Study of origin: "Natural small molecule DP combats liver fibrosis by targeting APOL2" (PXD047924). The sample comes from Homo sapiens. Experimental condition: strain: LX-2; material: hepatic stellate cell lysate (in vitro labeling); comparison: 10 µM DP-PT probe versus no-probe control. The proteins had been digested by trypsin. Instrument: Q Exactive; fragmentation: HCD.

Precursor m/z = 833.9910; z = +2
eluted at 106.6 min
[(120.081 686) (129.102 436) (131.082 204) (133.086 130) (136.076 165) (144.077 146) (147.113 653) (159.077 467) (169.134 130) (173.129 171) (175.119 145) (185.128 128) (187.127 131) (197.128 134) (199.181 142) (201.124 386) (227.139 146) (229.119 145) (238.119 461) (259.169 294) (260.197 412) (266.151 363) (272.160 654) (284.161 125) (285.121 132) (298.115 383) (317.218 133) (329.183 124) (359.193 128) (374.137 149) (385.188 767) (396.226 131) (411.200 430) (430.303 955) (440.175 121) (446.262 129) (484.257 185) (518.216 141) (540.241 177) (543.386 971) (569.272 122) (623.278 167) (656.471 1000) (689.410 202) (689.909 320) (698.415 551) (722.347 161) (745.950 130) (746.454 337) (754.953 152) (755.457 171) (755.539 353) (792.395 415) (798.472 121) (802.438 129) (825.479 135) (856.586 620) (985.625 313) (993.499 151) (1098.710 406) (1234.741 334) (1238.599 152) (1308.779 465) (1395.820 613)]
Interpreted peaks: y1-H2O at 129.102, a2 at 131.082, y1 at 147.113, b2 at 159.077, int LS-CO at 173.129, int AL at 185.128, int LS at 201.124, y2 at 260.197, b3 at 272.160, int SGH[+15.9949] at 298.115, int ALSG at 329.183, b4 at 359.193, int LSGH[+15.9949] at 411.200, y4 at 430.303, y5 at 543.386, b6 at 569.272, y6 at 656.471, y13-H2O^2 at 689.410, y13-H2O^2 isotope at 689.909, y13^2 at 698.415, y14-H2O^2 at 745.950, y14^2 at 754.953, y14^2 isotope at 755.457, y7 at 755.539, parent-NH3^2 at 825.479, y8 at 856.586, y9 at 985.625, b10-H2O at 993.499, y10 at 1098.710, y11-NH3 at 1234.741, y12 at 1308.779, y13 at 1395.820
Matches: {"SALSGH[+15.9949]LETVILGLLK": "75%"}
Precursor neutral mass: 1665.967 Da